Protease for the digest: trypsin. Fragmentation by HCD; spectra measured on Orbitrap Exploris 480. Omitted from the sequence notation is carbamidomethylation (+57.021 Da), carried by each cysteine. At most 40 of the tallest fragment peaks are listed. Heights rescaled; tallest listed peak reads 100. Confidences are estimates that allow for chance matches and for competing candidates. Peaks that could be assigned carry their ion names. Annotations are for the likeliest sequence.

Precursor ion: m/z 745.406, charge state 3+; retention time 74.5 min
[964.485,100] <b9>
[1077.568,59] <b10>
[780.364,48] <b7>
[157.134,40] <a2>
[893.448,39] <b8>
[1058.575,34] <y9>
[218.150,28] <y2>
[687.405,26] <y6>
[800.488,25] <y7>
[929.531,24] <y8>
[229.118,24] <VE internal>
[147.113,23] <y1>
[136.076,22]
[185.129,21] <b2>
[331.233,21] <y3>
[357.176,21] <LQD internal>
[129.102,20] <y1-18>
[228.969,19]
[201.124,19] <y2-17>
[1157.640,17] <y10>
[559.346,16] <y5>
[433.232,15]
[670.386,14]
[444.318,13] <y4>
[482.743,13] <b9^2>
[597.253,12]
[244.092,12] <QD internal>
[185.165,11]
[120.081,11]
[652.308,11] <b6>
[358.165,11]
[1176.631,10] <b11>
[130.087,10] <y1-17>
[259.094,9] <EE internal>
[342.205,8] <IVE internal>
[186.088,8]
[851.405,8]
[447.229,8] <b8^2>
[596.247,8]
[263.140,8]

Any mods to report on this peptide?
No modifications to list.

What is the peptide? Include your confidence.
AINTDHQIAIVEELQDIIAK (near certain)

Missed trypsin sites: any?
No missed cleavages.

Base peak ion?
The signal at m/z 964.485 corresponds to b9, namely the first 9 residues (AINTDHQIA), charge 1+.

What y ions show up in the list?
y1, y2, y3, y4, y5, y6, y7, y8, y9 and y10.

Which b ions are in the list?
b2, b6, b7, b8, b9, b10 and b11.